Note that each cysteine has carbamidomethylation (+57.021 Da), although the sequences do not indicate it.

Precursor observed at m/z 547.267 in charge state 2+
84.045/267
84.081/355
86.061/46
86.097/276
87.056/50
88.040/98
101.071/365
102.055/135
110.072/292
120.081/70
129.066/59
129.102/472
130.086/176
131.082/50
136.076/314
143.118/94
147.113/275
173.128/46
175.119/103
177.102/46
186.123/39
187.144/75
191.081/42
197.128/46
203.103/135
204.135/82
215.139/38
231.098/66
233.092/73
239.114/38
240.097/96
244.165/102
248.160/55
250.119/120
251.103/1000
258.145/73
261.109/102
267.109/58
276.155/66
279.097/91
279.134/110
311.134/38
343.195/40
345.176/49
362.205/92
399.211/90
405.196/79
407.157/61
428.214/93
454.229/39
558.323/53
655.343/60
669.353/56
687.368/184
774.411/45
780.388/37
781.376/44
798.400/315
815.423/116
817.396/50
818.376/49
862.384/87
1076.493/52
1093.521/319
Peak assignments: 147.113: y1 | 276.155: y2 | 405.196: y3 | 655.343: y5 | 240.097: b2 | 311.134: b3 | 345.176: b6^2 | 818.376: b7 | 129.102: y1-H2O | 130.086: y1-NH3 | 258.145: y2-H2O | 84.045: a1 | 1093.521: parent | 84.081: imm K-NH3 | 86.097: imm L/I | 101.071: imm Q | 102.055: imm E | 110.072: imm H
Match: (pyro)-QQAQHLEEK
Reliability: 99%
Modified residues: cyclisation to pyroglutamate on the N-terminus; Calculated monoisotopic mass: 1092.5200 Da; Protein match: A-kinase anchor protein 13 (Akap13, E9Q394); Location: 2554-2562; Stretches of unproven order: Q1-Q2, H5-L6

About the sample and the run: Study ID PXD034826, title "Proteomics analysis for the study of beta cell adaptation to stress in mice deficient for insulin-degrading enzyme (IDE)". Sample origin: Mus musculus. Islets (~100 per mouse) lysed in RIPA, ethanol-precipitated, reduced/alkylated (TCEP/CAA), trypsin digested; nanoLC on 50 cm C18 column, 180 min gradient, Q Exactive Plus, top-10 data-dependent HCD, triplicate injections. Sample conditions: strain: NOD; material: pancreatic islets. The enzyme used for digestion was trypsin. Note that fragments of known charge are reported as if singly charged.